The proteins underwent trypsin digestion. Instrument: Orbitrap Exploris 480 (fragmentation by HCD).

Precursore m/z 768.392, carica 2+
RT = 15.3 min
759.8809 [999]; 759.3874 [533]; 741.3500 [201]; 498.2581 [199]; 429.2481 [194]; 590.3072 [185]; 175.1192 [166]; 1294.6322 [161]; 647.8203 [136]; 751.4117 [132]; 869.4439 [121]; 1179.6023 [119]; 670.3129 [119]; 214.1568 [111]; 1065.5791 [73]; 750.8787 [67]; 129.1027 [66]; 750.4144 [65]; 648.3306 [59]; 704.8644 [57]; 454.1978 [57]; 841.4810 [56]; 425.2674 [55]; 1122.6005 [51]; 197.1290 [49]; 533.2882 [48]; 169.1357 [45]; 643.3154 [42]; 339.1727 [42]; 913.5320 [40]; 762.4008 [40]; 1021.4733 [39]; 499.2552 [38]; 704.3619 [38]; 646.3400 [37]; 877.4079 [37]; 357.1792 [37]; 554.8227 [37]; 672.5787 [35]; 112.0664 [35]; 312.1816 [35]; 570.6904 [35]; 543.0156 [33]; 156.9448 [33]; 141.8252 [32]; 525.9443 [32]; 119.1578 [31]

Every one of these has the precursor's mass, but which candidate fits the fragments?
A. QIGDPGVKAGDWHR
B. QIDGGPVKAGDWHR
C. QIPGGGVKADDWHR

B, sequence QIDGGPVKAGDWHR.

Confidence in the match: very strong
Peaks accounted for: int. PV-CO 169.1357 | y1 175.1192 | int. PV 197.1290 | a2 214.1568 | y2 312.1816 | b3-H2O 339.1727 | b3 357.1792 | b5-NH3 454.1978 | y3 498.2581 | y9(2+) 533.2882 | y11(2+) 590.3072 | y12(2+) 647.8203 | y5 670.3129 | y13(2+) 704.3619 | y13(2+) M+1 704.8644 | y6 741.3500 | precursor-H2O(2+) 759.3874 | precursor-NH3(2+) 759.8809 | y7 869.4439 | y9 1065.5791 | y10 1122.6005 | y11 1179.6023 | y12 1294.6322